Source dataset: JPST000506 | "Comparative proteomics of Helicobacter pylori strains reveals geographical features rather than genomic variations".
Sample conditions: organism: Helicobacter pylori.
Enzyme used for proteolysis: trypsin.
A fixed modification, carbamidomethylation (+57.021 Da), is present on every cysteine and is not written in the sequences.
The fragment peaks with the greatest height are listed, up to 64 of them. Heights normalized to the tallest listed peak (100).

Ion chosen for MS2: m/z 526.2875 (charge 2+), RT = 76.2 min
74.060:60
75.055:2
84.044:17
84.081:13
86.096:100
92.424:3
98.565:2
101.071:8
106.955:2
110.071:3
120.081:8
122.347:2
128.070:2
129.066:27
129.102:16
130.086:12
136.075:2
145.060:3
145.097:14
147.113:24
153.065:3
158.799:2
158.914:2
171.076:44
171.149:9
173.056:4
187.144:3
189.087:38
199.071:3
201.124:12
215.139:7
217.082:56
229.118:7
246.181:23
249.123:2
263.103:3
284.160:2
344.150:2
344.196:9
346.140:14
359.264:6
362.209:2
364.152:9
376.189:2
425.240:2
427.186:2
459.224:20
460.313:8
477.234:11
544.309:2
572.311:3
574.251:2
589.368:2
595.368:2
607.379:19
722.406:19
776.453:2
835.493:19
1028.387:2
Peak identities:
  147.113 y(1)
  246.181 y(2)
  359.264 y(3)
  460.313 y(4)
  607.379 y(5)
  722.406 y(6)
  835.493 y(7)
  217.082 b(2)
  129.102 y(1)-H2O
  130.086 y(1)-NH3
  589.368 y(5)-H2O
  199.071 b(2)-H2O
  427.186 b(4)-H2O
  574.251 b(5)-H2O
  74.060 a(1)
  189.087 a(2)
  187.144 int. TI-CO
  201.124 int. DL-CO
  215.139 int. TI
  229.118 int. DL
  249.123 int. FT
  263.103 int. DF
  344.196 int. FTI-H2O
  346.140 int. DFT-H2O
  362.209 int. FTI
  364.152 int. DFT
  376.189 int. LDF
  477.234 int. LDFT
  84.081 immonium K-NH3
  86.096 immonium L/I
  120.081 immonium F
Candidate: TDLDFTIVK
Confidence: 99%
Modifications: none
Elemental formula: C48H78N10O16
Monoisotopic mass: 1050.5597 Da
Cleavages seen: 7 of 8
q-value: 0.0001
Protein: Aspartokinase (lysC, O25827)
Position in protein: 306-314
Protein's organism: Helicobacter pylori
Measured neutral mass: 1050.560 Da
Order taken from the database: T1-D2